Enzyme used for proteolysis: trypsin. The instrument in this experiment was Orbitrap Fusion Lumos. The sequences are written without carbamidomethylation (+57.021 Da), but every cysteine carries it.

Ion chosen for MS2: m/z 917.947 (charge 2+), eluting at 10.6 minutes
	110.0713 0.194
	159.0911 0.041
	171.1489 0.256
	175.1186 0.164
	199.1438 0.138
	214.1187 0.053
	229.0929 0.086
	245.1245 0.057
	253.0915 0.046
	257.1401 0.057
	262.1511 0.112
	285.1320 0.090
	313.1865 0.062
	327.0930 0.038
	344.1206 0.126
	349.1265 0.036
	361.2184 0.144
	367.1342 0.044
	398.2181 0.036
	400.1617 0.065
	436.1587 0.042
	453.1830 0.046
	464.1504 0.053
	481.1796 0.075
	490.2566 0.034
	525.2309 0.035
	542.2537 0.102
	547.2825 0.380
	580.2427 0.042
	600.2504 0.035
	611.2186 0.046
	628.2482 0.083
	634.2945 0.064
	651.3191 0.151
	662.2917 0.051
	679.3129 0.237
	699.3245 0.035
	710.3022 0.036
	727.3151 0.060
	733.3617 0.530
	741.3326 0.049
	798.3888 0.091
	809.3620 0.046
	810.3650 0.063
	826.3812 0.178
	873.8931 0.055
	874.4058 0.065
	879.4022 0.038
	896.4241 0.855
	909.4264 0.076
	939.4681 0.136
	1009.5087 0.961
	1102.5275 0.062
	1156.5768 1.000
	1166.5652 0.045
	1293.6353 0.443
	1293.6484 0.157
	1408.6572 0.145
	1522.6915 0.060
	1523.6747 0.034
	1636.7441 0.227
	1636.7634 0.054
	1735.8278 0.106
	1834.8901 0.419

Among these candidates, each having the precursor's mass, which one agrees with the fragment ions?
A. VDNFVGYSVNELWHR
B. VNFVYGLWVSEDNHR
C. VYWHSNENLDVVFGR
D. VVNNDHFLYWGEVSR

(D)

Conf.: 0.99
Fragment assignments: y1 at 175.1186, y2 at 262.1511, y3 at 361.2184, y4 at 490.2566, y5 at 547.2825, y6 at 733.3617, y7 at 896.4241, y8 at 1009.5087, y9 at 1156.5768, y10 at 1293.6353, y11 at 1408.6572, y12 at 1522.6915, y13 at 1636.7441, y14 at 1735.8278, b2 at 199.1438, b3 at 313.1865, b5 at 542.2537, b6 at 679.3129, b7 at 826.3812, b8 at 939.4681, b9 at 1102.5275, y2-17 at 245.1245, y7-17 at 879.4022, y13-17^2 at 810.3650, b5-17 at 525.2309, b6-17 at 662.2917, b7-17 at 809.3620, a2 at 171.1489, a6 at 651.3191, a7 at 798.3888, precursor-17^2 at 909.4264, precursor at 1834.8901, int(VN) at 214.1187, int(NN) at 229.0929, int(DH) at 253.0915, int(HF-28) at 257.1401, int(HF) at 285.1320, int(NND) at 344.1206, int(NDH) at 367.1342, int(HFL) at 398.2181, int(DHF) at 400.1617, int(NNDH) at 481.1796, imm(H) at 110.0713, imm(W) at 159.0911